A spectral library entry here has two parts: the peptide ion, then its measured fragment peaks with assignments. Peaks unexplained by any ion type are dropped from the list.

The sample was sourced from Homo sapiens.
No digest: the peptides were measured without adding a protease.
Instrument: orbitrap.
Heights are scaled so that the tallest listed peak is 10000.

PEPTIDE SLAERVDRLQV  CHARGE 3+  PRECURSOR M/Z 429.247
173.129 (2751) "a2+"
201.088 (130) "internal AE"
201.123 (360) "b2+"
515.330 (113) "y4+"
729.428 (120) "y6+"
885.524 (338) "y7+"
1014.567 (565) "y8+"
1068.579 (364) "y9-NH3+"
1085.608 (10000) "y9+"
1198.691 (953) "y10+"
Estimated probability: 99%